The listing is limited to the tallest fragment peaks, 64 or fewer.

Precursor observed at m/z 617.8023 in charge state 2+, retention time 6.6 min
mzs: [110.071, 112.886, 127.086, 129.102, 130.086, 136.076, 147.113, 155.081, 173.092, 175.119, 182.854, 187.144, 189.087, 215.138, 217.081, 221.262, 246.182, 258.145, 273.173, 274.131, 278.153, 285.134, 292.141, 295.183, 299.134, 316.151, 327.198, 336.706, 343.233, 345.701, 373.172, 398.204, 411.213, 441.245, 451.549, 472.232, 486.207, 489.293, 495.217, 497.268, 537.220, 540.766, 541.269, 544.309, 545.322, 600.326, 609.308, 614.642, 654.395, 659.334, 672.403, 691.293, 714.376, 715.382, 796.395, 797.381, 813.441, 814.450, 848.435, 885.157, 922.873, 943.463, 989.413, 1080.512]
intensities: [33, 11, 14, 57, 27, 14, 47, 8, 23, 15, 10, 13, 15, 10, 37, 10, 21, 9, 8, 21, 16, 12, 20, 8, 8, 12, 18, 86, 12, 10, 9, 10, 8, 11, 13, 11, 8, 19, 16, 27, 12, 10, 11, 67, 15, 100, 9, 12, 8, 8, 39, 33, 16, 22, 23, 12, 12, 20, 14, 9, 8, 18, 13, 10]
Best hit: GPHFHDPSNVK 99%
Formula: C55H79N17O16 | Precursor error: +0.8 ppm | Backbone bonds with an ion: 7 of 10 | Source protein: tRNA acetyltransferase TAN1 (TAN1, P53072) | Location: 184-194 | Species: Saccharomyces cerevisiae | Specificity: one end was not made by the enzyme | Stretches of unproven order: G1-P2, P7-N9
Fragment annotation:
110.071 H immonium
127.086 a(2)
129.102 y(1)-H2O
130.086 y(1)-NH3
147.113 y(1)
155.081 b(2)
246.182 y(2)
274.131 b(3)-H2O
292.141 b(3)
299.134 int(PSN)
398.204 int(PSNV)
472.232 y(8) 2+
486.207 b(9)-H2O 2+
495.217 b(9) 2+
537.220 int(HFHD)
540.766 y(9) 2+
541.269 y(9) 2+ isotope
544.309 y(5)
659.334 y(6)
691.293 b(6)
796.395 y(7)
943.463 y(8)
989.413 b(9)
1080.512 y(9)

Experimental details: The sample was obtained from Saccharomyces cerevisiae. Recorded for this sample: material: affinity-purified protein complexes from cell lysate; medium: YPD rich medium; time: grown to OD600 1.0; extract: anti-FLAG or IgG bead affinity purification, on-bead trypsin digest. The peptides come from proteins digested with trypsin. Which instrument and fragmentation? Q Exactive HF and HCD.